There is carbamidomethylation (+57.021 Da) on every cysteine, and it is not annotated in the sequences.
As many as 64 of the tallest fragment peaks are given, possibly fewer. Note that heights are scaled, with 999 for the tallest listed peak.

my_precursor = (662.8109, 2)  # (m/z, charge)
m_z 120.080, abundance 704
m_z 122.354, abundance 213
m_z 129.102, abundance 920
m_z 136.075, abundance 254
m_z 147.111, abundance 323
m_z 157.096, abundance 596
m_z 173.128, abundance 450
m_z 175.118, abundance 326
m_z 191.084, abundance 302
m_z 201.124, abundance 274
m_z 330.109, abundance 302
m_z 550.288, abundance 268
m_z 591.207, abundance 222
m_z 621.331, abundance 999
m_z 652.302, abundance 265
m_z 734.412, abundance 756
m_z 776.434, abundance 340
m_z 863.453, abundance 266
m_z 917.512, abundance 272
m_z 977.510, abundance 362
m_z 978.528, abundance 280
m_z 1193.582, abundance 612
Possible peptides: {"MSENEIADLFR": "99%"}
Modified residues: none | Chemical formula: C56H89N15O20S | Mass error: -4.3 ppm | Bonds covered: 7 of 10 | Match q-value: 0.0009 | From protein: Cilia- and flagella-associated protein 157 (CELE_Y45G5AM.7, Q95XJ5) | Organism: Caenorhabditis elegans | Precursor neutral mass: 1323.607 Da | Residues whose order the peaks leave open: S2-E3, D8-F10
What each peak is: 120.08 imm. F, 175.12 y1, 191.08 a2, 330.11 b3-H2O, 550.29 y4, 591.21 b5, 621.33 y5, 734.41 y6, 863.45 y7, 977.51 y8, 1193.58 y10

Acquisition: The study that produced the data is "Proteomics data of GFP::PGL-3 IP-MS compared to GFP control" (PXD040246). Organism of origin: Caenorhabditis elegans. Recorded for this sample: material: embryos; treatment: heat stress (26 °C); extract: GFP-Trap immunoprecipitation. Proteolysis: trypsin. How were the spectra acquired? On Orbitrap Exploris 480, using HCD.